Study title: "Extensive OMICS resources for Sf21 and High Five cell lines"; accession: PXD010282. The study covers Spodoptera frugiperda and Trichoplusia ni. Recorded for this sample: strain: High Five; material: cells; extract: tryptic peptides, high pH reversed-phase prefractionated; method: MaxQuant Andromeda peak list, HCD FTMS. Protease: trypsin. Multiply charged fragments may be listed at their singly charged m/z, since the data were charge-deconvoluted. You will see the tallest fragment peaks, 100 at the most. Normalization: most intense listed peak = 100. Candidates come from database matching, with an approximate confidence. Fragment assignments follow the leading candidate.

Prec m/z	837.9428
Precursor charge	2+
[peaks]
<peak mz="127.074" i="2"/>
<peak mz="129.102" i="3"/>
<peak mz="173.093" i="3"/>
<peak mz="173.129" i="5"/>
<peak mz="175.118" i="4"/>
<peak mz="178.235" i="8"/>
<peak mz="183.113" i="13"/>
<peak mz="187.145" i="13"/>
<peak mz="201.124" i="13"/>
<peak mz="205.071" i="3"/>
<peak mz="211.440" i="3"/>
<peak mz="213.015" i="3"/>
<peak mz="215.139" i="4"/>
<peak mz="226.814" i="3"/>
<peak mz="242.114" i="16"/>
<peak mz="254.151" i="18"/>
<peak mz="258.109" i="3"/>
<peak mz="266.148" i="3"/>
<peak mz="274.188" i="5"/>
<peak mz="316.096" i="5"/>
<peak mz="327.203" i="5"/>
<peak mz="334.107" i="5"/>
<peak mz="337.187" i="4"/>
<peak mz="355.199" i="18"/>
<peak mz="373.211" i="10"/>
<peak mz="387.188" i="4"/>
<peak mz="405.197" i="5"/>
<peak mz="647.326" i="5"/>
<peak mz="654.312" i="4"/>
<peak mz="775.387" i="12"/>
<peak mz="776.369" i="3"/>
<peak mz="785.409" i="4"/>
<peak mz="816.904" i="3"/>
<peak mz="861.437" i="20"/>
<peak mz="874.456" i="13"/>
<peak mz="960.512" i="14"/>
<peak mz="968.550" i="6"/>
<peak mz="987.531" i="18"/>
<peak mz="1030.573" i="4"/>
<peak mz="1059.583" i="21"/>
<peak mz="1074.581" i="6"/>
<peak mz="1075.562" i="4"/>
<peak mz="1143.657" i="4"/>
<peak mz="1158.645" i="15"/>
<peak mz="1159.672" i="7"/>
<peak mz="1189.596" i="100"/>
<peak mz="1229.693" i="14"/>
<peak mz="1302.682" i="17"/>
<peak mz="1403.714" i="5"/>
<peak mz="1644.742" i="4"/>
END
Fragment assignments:
- y3 +EEK, 405.20
- y5 +EL, 647.33
- y6 +Q, 775.39
- y7 +V, 874.46
- y8 +I, 987.53
- y9 +S, 1074.58
- y10 +N[Deamidated], 1189.60
- y11 +I, 1302.68
- y12 +T, 1403.71
- b2 +LS, 201.12
- b4 +AT, 373.21
- y1-H2O, 129.10
- y3-H2O, 387.19
- b2-H2O, 183.11
- b3-H2O, 254.15
- b4-H2O, 355.20
- a2, 173.13
- int(AT), 173.09
- int(TI-CO), 187.15
- int(TI), 215.14
- int(QE), 258.11
Putative peptide: LSATIN[Deamidated]SIVQELEEK, 0.95
Chemical formula: C72H123N17O28
Mass error: -0.8 ppm
Explained intensity: 60%
Bond coverage: 10 of 14
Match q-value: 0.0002
From protein: Nucleoprotein TPR (LOC113495827, A0A7E5VQQ7)
Location: 425-439
Neutral mass: 1673.871 Da